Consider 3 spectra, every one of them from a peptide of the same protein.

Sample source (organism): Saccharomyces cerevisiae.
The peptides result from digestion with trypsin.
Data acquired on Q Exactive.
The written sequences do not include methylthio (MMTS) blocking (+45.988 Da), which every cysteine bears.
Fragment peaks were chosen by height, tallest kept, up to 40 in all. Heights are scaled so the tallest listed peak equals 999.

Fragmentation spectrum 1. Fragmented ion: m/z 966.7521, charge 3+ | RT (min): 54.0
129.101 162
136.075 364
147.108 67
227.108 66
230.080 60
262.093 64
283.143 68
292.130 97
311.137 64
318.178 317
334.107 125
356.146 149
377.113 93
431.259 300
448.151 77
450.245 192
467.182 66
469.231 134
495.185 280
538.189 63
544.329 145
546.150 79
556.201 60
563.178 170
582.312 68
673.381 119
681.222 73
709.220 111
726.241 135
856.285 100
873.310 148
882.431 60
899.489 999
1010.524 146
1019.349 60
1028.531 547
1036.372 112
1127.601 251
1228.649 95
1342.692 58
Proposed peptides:
1. DAM[Oxidation]NDYFYYQNDNTVEPEEIIGNK, probability 99%
Ion assignments: 136.075 (Imm-Y); 230.080 (int ND); 283.143 (int YF-CO); 292.130 (int YQ); 311.137 (int YF); 318.178 (y3); 334.107 (b3); 356.146 (int EPE); 377.113 (int M[Oxidation]ND); 431.259 (y4); 448.151 (b4); 450.245 (y8++); 469.231 (int PEEI); 546.150 (b5-NH3); 563.178 (b5); 582.312 (int PEEII); 673.381 (y6); 709.220 (b6-NH3); 726.241 (b6); 856.285 (b7-NH3); 873.310 (b7); 899.489 (y8); 1010.524 (y9-H2O); 1019.349 (b8-NH3); 1028.531 (y9); 1036.372 (b8); 1127.601 (y10); 1228.649 (y11); 1342.692 (y12)

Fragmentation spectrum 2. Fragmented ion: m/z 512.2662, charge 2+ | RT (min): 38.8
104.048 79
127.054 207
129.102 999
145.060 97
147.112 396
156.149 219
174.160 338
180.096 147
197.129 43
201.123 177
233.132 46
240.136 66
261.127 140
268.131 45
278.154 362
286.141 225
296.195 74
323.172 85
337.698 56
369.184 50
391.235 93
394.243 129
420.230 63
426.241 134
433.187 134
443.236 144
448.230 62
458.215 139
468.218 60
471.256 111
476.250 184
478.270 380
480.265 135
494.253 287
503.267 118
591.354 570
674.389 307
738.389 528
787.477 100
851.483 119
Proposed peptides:
1. GDLM[Oxidation]ISIMK, probability 99%
Ion assignments: 129.102 (y1-H2O); 145.060 (a2); 147.112 (y1); 201.123 (int IS); 261.127 (y2-NH3); 268.131 (b3-H2O); 278.154 (y2); 286.141 (b3); 391.235 (y3); 394.243 (y7-CH4SO++); 426.241 (y7++); 478.270 (y4); 480.265 (prec-CH4SO++); 591.354 (y5); 674.389 (y6-CH4SO); 738.389 (y6); 787.477 (y7-CH4SO); 851.483 (y7)

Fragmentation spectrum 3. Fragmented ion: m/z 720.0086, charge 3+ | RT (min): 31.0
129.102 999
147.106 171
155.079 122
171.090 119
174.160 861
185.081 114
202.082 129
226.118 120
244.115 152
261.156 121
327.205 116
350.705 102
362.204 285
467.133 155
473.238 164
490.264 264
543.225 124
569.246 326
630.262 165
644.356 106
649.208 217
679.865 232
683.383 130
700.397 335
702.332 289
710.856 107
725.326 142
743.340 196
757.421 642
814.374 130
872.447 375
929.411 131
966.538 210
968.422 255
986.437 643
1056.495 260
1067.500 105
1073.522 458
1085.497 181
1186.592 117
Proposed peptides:
1. SPNPM[Oxidation]SLADGVSNDGPIQTNK, probability 98%
Ion assignments: 129.102 (y1-H2O); 202.082 (int SN); 261.156 (y2); 350.705 (y6++); 362.204 (y3); 473.238 (y4-NH3); 490.264 (y4); 543.225 (b5); 630.262 (b6); 700.397 (y6); 725.326 (b7-H2O); 743.340 (b7); 757.421 (y7); 814.374 (b8); 872.447 (y8); 929.411 (b9); 968.422 (b10-H2O); 986.437 (b10); 1056.495 (y10-NH3); 1073.522 (y10); 1085.497 (b11)

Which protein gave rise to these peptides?
Glucan endo-1,3-beta-D-glucosidase 1 (DSE4, P53753).

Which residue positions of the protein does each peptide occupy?
SPNPMSLADGVSNDGPIQTNK (418-438), GDLMISIMK (970-978), DAMNDYFYYQNDNTVEPEEIIGNK (979-1002).

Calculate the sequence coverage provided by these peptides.
Coverage 5% (54/1117 residues).